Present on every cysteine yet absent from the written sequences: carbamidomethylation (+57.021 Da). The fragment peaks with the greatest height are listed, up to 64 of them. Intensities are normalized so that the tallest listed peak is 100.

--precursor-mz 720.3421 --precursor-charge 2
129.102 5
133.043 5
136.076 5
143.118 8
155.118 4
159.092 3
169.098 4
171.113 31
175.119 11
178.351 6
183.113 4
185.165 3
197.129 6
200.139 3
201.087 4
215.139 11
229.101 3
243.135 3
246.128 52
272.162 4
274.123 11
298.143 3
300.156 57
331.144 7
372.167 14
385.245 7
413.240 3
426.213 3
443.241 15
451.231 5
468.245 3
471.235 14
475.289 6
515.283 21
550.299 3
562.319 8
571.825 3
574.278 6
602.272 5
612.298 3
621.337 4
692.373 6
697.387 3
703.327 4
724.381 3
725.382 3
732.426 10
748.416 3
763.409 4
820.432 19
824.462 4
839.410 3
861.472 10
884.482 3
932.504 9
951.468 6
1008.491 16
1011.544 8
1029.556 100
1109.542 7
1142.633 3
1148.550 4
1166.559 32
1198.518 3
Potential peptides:
#1 CIGTGMGAAAVFER [0.99]
Modified residues: only the fixed ones | Molecular formula: C60H98N18O19S2 | Precursor error: -0.0 ppm | Backbone bonds with an ion: 11 of 13 | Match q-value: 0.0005 | Order not fixed by the main ion series: C1-I2, F12-E13
Fragment ions: a1 = 133.043; y1 = 175.119; a2 = 246.128; internal IGT = 272.162; b2 = 274.123; b3 = 331.144; y3 = 451.231; y4 = 550.299; y5 = 621.337; y6 = 692.373; y7 = 763.409; y8 = 820.432; y9 = 951.468; y10 = 1008.491; y11 = 1109.542; y12-H2O = 1148.550; y12 = 1166.559

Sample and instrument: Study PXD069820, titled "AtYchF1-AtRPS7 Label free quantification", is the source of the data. The sample under study is from Arabidopsis thaliana. Sample conditions: material: whole seedlings; time: 11 days old. Digestion protease: trypsin. Acquired on Orbitrap Fusion Lumos with HCD.